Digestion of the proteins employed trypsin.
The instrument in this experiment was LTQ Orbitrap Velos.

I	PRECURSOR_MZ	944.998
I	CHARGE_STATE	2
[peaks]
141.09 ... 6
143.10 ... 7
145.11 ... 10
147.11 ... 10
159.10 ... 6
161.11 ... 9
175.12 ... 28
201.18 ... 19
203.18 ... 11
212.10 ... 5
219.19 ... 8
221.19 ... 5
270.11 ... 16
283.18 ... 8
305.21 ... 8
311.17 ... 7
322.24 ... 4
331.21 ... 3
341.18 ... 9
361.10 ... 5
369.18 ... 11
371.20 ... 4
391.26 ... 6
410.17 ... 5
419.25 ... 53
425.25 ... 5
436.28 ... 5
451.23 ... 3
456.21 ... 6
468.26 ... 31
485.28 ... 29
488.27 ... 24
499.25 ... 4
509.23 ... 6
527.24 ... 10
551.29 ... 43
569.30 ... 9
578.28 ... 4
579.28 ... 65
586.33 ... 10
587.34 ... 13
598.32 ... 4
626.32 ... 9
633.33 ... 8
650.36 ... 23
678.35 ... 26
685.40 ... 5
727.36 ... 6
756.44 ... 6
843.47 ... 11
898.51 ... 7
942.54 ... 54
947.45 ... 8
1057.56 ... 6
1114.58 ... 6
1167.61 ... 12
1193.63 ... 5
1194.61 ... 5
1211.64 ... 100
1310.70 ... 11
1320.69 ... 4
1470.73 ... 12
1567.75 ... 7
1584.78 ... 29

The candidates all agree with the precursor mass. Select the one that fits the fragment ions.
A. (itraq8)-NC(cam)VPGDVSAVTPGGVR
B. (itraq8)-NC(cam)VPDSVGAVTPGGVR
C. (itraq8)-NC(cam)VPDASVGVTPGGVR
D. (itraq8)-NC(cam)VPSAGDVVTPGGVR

A, namely (itraq8)-NC(cam)VPGDVSAVTPGGVR.

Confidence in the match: 99%
Ion assignments:
1211.64	y13
579.28	b2
942.54	y10
419.25	b1
551.29	a2
468.26	y5-NH3
485.28	y5
175.12	y1
678.35	b3
650.36	a3
270.11	int. PGD
1470.73	y15
1310.70	y14
369.18	int. VPGD
843.47	y9
586.33	y6
527.24	int. PGDVSA
569.30	y6-NH3
947.45	b6
311.17	int. PGGV
727.36	y15-NH3++
1114.58	y12
456.21	int. PGDVS
391.26	a1
756.44	y8
1057.56	y11
685.40	y7
1193.63	y13-H2O
212.10	int. PGG
1194.61	y13-NH3
371.20	y4-NH3
331.21	y3